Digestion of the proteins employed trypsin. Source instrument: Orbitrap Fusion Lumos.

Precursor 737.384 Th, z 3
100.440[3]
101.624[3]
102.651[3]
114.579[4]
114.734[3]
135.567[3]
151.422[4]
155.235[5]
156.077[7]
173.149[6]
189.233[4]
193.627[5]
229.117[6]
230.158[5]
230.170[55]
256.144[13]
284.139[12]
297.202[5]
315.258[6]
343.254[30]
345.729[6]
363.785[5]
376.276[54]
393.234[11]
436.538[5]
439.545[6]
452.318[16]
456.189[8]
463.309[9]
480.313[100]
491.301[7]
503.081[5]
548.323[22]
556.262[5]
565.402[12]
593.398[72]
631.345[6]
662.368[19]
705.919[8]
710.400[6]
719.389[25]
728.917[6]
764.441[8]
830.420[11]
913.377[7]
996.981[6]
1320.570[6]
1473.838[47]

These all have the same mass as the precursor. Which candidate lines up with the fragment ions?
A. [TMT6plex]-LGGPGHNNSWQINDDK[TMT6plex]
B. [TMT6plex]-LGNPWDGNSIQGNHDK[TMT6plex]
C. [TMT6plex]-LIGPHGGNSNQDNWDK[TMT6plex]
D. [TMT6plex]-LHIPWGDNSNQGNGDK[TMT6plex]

Candidate D. Matching the b and y ions to the spectrum gives 3 for A, 3 for B, 3 for C and 10 for D.

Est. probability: 0.99
Fragment ions: intact tag at 230.170, internal PW-CO at 256.144, internal PW at 284.139, b3 2+ at 297.202, a1 at 315.258, b1 at 343.254, b4 2+ at 345.729, y1 at 376.276, a2 at 452.318, internal PWGD at 456.189, b2 at 480.313, y2 at 491.301, y3 at 548.323, a3 at 565.402, b3 at 593.398, y4 at 662.368, y5 at 719.389, y6-NH3 at 830.420